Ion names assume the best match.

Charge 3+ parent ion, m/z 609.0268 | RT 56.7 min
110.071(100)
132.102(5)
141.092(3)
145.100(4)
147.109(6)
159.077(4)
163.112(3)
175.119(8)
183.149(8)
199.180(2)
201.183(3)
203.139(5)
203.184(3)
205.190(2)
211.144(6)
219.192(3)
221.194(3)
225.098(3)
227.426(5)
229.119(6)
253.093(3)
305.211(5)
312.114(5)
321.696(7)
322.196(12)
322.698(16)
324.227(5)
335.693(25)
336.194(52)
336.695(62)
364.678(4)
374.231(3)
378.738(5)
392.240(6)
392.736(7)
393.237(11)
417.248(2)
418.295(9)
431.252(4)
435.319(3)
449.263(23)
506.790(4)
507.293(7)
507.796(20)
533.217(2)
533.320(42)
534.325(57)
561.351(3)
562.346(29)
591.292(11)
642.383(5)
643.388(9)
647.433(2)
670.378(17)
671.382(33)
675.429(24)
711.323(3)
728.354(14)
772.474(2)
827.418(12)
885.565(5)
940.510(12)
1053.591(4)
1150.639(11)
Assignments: y1 175.119, y3 417.248, y4 591.292, y5 728.354, y5++ 364.678, y6 827.418, y7 940.510, y8 1053.591, y9 1150.639, b1 392.240, b2 449.263, b3 562.346, b4 675.429, b5 772.474, b6 885.565, y5-NH3 711.323, b2-H2O 431.252, internal-ILP 324.227, Imm-H 110.071, cleaved tag 305.211
Best hit: [+304.2054]-SGILPILVHC[+71.0371]LER (confidence 0.90)
Elemental formula: C75[13C]7H141N22[15N]O21S
Monoisotopic mass: 1824.0598 Da
Error: -0.7 ppm
Neutral mass: 1824.059 Da

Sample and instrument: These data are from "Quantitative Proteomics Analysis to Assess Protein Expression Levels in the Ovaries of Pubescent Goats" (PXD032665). The sample originates from Capra hircus. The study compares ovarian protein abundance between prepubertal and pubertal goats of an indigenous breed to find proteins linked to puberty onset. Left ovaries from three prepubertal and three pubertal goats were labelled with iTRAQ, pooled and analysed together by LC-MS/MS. Proteins were digested with trypsin. Mass spectrometer: Q Exactive HF.